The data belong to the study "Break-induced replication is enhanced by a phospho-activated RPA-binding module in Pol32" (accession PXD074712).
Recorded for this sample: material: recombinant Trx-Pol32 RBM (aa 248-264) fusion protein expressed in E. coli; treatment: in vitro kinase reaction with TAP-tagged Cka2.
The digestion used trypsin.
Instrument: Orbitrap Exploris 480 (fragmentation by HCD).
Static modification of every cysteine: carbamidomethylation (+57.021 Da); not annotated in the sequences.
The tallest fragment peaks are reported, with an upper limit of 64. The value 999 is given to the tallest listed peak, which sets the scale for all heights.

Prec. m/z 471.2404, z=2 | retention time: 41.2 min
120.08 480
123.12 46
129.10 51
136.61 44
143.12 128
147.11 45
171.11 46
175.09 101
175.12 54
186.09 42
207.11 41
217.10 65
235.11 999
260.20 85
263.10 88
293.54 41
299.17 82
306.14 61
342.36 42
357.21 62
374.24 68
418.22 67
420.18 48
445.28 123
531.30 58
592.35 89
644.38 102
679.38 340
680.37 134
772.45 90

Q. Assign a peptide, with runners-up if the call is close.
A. DFSFANLK - 99%

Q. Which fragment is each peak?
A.
147.11 y1
260.20 y2
374.24 y3
445.28 y4
592.35 y5
679.38 y6
263.10 b2
129.10 y1-H2O
357.21 y3-NH3
235.11 a2
186.09 internal-AN
120.08 imm(F)
Likely also present: GLQLIGWR (2+), giving b2 171.11, y1 175.12, b3 299.17, y3 418.22, y4 531.30, y6 772.45